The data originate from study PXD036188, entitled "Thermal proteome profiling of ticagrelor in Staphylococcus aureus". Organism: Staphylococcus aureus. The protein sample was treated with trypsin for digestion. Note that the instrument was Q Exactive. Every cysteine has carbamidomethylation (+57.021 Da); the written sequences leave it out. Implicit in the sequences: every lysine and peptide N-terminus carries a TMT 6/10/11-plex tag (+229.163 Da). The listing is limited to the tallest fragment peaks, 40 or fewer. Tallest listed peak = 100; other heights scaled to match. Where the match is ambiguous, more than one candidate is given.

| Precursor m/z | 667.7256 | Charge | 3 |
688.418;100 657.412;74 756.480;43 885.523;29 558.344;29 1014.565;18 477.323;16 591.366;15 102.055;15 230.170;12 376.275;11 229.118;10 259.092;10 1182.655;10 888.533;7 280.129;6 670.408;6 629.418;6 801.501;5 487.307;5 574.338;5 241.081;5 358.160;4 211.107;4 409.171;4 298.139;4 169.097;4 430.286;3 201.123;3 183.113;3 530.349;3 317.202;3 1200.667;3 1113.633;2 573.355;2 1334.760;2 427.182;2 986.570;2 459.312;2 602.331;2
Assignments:
imm. E 102.055
int. SL-18 183.113
int. SL 201.123
int. VE-18 211.107
int. VE 229.118
intact tag 230.170
int. EE-18 241.081
int. EE 259.092
b1 317.202
int. VEE 358.160
y1 376.275
b2 430.286
a3 459.312
y2 477.323
b3 487.307
a4 530.349
b4 558.344
y3-18 573.355
y3-17 574.338
y3 591.366
a5 629.418
b5 657.412
y4-18 670.408
y4 688.418
b6 756.480
y5 801.501
b7 885.523
y6 888.533
a8 986.570
b8 1014.565
b9 1113.633
b10-18 1182.655
b10 1200.667
Call: SLGAVVEEVSLPNTK [0.99]
Formula: C83[13C]8H155N19[15N]2O28; Calculated mass: 2000.1560 Da; Error: -0.5 ppm; Matched intensity: 95%; Bond coverage: 14 of 14; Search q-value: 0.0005; Neutral mass: 2000.155 Da